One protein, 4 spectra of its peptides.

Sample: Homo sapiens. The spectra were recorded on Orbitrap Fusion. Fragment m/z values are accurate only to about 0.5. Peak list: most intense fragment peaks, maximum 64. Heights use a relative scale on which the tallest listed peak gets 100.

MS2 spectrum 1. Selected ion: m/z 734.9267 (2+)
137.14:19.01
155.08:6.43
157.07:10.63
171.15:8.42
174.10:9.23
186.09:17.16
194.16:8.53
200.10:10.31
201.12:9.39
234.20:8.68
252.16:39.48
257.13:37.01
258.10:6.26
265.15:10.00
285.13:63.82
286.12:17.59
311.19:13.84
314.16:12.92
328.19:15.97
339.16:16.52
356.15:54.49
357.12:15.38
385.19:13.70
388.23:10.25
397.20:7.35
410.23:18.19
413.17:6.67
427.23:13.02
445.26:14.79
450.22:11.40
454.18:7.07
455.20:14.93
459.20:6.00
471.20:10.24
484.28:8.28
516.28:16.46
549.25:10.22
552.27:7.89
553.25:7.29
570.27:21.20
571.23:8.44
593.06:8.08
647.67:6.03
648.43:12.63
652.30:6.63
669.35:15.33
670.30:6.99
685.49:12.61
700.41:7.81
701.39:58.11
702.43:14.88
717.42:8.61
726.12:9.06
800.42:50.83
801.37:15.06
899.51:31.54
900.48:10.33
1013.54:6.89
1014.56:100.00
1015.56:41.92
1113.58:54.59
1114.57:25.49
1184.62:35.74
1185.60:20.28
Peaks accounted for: y1 +K(+8) = 155.08, y2 +P = 252.16, y3 +K(+8) = 388.23, y4 +G = 445.26, y5 +A = 516.28, y7 +GQ = 701.39, y8 +V = 800.42, y9 +V = 899.51, y9++ = 450.22, y10 +D = 1014.56, y11 +V = 1113.58, y12 +A = 1184.62, y12++ = 593.06, y14++ +GQ = 685.49, b2 +VG = 157.07, b3 +Q = 285.13, b4 +A = 356.15, b5 +V = 455.20, b6 +D = 570.27, b7 +V = 669.35, y1-H2O = 137.14, y2-H2O = 234.20, b4-NH3 = 339.16, b6-H2O = 552.27, b7-NH3 = 652.30, a3 = 257.13, a4 = 328.19, a5 or y4-H2O = 427.23, parent-H2O++ = 726.12, b4 13C = 357.12, b6 13C = 571.23, b7 13C = 670.30, y7 13C = 702.43, y8 13C = 801.37, y9 13C = 900.48, y10 13C = 1015.56, y11 13C = 1114.57, y12 13C = 1185.60
Potential peptides: {"VGQAVDVVGQAGK(+8)PK(+8)": "very strong"}

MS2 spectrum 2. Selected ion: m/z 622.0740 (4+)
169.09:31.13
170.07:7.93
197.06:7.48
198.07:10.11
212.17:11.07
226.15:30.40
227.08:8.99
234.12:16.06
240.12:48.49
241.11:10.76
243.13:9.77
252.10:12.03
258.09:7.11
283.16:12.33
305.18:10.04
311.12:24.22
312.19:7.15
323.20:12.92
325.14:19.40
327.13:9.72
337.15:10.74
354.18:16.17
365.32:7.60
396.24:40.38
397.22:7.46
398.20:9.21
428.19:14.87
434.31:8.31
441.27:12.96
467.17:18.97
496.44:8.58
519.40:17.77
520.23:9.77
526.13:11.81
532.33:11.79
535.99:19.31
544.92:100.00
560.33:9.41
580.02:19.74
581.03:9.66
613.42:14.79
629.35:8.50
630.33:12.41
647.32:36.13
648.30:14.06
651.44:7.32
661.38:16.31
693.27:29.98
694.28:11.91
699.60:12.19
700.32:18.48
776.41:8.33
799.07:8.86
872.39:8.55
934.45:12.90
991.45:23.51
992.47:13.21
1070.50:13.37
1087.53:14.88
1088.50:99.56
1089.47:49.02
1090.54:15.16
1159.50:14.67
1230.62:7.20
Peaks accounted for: y2 +GK(+8) = 212.17, y4 +PS = 396.24, y5 +K(+8) = 532.33, y6 +E = 661.38, y7 +D = 776.41, y9 +GT = 934.45, y10 +G = 991.45, y11 +P = 1088.50, y11++ = 544.92, y12 +A = 1159.50, y13 +A = 1230.62, y14++ +A = 651.44, y15++ +P = 700.32, b2 +DK(+8) = 252.10, b3 +A = 323.20, b5 +PV = 519.40, b6 +Q = 647.32, b8 +PQ = 872.39, b10 +QS = 1087.53, b2-H2O = 234.12, b3-H2O = 305.18, b6-H2O = 629.35, b6-NH3 = 630.33, b10-NH3 or y11-H2O = 1070.50, y4 13C = 397.22, b6 13C = 648.30, y10 13C = 992.47, y11 13C = 1089.47
Potential peptides: {"DK(+8)APVQPQQSPAAAPGGTDEK(+8)PSGK(+8)": "very strong"}

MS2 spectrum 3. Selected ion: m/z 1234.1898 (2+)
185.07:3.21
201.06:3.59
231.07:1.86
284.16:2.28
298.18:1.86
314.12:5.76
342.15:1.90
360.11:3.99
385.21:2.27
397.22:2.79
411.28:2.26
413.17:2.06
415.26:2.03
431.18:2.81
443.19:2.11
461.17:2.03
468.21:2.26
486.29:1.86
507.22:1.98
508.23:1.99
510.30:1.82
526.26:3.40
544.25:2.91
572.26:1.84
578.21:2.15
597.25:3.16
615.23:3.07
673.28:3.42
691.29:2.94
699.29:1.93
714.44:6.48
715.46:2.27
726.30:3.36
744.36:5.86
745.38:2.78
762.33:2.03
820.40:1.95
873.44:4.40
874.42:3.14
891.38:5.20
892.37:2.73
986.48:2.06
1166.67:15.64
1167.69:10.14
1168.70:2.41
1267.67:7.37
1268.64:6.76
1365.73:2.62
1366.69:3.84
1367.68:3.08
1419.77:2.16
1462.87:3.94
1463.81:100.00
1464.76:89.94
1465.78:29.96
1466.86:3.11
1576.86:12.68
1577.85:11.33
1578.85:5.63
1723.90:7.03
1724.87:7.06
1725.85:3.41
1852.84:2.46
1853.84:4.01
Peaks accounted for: y1 +R(+10) = 185.07, y2 +L = 298.18, y3 +I = 411.28, y4 +V = 510.30, y6 +GF = 714.44, y10 = 1166.67, y11 +T = 1267.67, y12 +V = 1366.69, y13 +P = 1463.81, y14 +L = 1576.86, y15 +F = 1723.90, b2 +AE = 201.06, b3 +L = 314.12, b4 +A = 385.21, b5 +T = 486.29, b6 +E = 615.23, b7 +E = 744.36, b8 +F = 891.38, b5-H2O = 468.21, b6-H2O = 597.25, b7-H2O = 726.30, b8-H2O = 873.44, b9-H2O = 986.48, y6 13C = 715.46, b7 13C = 745.38, b8-H2O 13C = 874.42, b8 13C = 892.37, y10 13C = 1167.69, y11 13C = 1268.64, y12 13C = 1367.68, y13 13C = 1464.76, y14 13C = 1577.85, y15 13C = 1724.87
Potential peptides: {"AELATEEFLPVTPILEGFVILR(+10)": "very strong"}

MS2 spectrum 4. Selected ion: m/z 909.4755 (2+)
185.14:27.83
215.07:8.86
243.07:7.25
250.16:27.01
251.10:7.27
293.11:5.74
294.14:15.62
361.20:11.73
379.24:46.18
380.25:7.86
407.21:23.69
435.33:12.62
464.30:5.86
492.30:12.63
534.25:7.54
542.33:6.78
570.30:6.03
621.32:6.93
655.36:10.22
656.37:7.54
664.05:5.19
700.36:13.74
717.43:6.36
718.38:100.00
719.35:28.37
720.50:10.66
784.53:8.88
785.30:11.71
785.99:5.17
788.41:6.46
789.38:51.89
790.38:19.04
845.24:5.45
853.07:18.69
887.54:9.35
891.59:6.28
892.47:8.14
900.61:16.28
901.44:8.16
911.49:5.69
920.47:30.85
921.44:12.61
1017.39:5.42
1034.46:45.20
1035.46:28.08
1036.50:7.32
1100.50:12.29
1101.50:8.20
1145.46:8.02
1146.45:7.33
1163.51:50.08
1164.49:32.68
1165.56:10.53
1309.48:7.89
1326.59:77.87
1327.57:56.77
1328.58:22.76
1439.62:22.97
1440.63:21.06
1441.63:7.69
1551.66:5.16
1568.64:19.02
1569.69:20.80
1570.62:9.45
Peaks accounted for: y1 +R(+10) = 185.14, y3 +NK(+8) = 435.33, y5 +GE = 621.32, y6 +P = 718.38, y7 +A = 789.38, y8 +M = 920.47, y9 +N = 1034.46, y10 +E = 1163.51, y11 +Y = 1326.59, y11++ = 664.05, y12 +I = 1439.62, y13 +E = 1568.64, y13++ = 785.30, y14++ +K(+8) = 853.07, b2 +LK(+8) = 250.16, b3 +E = 379.24, b4 +I = 492.30, b5 +Y = 655.36, b6 +E = 784.53, b9 +NMA = 1100.50, y6-H2O = 700.36, y9-NH3 = 1017.39, y10-H2O = 1145.46, y11-NH3 = 1309.48, y13-NH3 = 1551.66, b3-H2O = 361.20, a4 = 464.30, parent-H2O++ = 900.61, b3 13C = 380.25, y6 13C = 719.35, y7 13C = 790.38, y8 13C = 921.44, y9 13C = 1035.46, b9 13C = 1101.50, y10 13C = 1164.49, y11 13C = 1327.57, y12 13C = 1440.63, y13 13C = 1569.69
Potential peptides: {"LK(+8)EIYENMAPGENK(+8)R(+10)": "very strong"}

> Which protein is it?
26S proteasome non-ATPase regulatory subunit 2 (PSMD2, Q13200).

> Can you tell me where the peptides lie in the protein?
DKAPVQPQQSPAAAPGGTDEKPSGK (7-31), LKEIYENMAPGENKR (106-120), VGQAVDVVGQAGKPK (846-860), AELATEEFLPVTPILEGFVILR (880-901).

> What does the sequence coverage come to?
They cover 8% of the protein, 77 of its 908 residues.